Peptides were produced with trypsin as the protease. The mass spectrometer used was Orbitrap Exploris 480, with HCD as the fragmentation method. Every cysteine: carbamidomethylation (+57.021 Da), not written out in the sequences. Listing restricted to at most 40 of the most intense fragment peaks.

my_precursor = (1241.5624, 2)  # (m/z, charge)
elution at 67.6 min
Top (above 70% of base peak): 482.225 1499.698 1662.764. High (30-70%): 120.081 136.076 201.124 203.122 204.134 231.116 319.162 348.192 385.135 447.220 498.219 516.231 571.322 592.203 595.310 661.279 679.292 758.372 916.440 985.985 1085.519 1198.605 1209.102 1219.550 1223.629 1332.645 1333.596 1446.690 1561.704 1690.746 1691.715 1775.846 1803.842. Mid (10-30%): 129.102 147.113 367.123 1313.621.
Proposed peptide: EGDTLYIEDLNSTN[+0.9840]GTYIYDGK
Reliability: 0.95
Modifications: deamidation on N14; Elemental formula: C108H160N24O43; Bond coverage: 13 of 21; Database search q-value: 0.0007; Precursor neutral mass: 2481.110 Da
Interpreted peaks: y1 = 147.113, y2 = 204.134, y3 = 319.162, y4 = 482.225, y5 = 595.310, y6 = 758.372, y8 = 916.440, y11 = 1219.550, y12 = 1333.596, y14 = 1561.704, y15 = 1690.746, y16 = 1803.842, b5 = 516.231, b6 = 679.292, y1-H2O = 129.102, b4-H2O = 385.135, b5-H2O = 498.219, b6-H2O = 661.279, imm. Y = 136.076